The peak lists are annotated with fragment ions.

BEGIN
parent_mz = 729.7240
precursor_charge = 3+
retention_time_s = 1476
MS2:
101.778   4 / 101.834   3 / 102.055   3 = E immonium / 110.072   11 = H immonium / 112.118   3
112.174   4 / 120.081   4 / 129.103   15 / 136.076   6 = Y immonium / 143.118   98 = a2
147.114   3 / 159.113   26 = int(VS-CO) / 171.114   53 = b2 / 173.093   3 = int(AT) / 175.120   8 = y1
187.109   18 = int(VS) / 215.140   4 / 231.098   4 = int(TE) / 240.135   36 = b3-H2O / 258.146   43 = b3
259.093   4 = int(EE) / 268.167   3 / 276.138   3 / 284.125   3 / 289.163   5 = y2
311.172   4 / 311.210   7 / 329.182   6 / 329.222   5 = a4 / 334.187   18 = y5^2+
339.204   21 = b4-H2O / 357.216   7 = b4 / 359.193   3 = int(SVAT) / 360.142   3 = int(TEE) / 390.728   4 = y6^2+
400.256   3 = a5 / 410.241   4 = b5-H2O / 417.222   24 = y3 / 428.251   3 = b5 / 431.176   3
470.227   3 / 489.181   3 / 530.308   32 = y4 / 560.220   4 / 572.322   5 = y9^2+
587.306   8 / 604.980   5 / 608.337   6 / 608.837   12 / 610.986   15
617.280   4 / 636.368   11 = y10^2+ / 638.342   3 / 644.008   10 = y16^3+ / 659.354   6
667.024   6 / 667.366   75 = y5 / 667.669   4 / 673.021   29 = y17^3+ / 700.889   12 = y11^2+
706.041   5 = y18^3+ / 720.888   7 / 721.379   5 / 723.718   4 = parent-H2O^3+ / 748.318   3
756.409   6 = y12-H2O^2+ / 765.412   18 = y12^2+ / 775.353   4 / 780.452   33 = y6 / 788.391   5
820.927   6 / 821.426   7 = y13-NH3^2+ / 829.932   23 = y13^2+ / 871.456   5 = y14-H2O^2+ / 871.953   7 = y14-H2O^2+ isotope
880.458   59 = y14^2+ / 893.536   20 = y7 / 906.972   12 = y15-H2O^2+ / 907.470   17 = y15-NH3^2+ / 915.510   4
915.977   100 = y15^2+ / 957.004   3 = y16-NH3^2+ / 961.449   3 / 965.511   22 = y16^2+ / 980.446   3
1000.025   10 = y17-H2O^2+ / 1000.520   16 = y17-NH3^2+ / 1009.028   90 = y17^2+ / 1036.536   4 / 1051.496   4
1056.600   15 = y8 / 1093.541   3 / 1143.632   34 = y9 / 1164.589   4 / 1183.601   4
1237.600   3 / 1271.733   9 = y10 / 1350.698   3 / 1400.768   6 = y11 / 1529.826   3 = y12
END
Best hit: AVSVATEEEKSYLIHIQNR
Reliability: confident
Modified residues: none
Calculated mass: 2186.1331 Da
Precursor error: +7.8 ppm
Matched intensity: 84%
Protein match: Gamma-glutamyl:cysteine ligase YbdK (ATP-grasp superfamily) (MMP0437, Q6M035)
Residues: 311-329
Stretches of unproven order: none

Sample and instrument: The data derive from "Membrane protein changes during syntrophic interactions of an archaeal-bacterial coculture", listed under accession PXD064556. Species listed for the study: Nitratidesulfovibrio vulgaris str. Hildenborough and Methanococcus maripaludis S2. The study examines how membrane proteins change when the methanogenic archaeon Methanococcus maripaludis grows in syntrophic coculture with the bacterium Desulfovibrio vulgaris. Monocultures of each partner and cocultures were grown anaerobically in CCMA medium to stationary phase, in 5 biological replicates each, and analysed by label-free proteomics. The protease here was trypsin. Recorded with HCD fragmentation (instrument: Orbitrap Exploris 480).